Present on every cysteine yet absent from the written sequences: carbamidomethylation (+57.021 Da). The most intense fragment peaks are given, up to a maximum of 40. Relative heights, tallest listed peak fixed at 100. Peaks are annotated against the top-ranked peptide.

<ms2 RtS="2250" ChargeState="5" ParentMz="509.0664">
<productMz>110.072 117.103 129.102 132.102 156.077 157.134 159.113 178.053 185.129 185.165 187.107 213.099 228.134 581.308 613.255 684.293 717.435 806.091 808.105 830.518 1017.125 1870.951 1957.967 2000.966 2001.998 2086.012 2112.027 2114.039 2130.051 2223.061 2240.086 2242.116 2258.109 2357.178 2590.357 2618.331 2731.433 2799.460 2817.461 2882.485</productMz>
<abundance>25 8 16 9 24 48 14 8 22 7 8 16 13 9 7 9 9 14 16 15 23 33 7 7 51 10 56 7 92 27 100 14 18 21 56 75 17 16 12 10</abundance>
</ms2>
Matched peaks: 156.077 y1 +H; 213.099 y2 +G; 613.255 y6; 684.293 y7 +A; 581.308 y16+++; 1870.951 y17 +E; 2001.998 y18 +M; 2130.051 y19 +Q; 2258.109 y20 +Q; 2357.178 y21 +V; 185.129 b2 +AL; 2112.027 y19-H2O; 2240.086 y20-H2O; 157.134 a2; 228.134 VQ internal; 110.072 immonium H
Best hit: ALVQQMEQLRQKLGPHAGDVEGH
P(correct): 0.90
Also possible: none
Backbone bonds with an ion: 10 of 22; Protein match: Apolipoprotein A-IV (APOA4, P06727); Protein positions: 317-339; Protein's organism: Homo sapiens; Measured neutral mass: 2540.296 Da

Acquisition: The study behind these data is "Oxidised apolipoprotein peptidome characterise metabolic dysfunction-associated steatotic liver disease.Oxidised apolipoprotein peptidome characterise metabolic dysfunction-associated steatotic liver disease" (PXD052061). This sample is of Homo sapiens origin. Recorded for this sample: material: serum. Prep note: protease digestion skipped. Analysis was carried out on Q Exactive.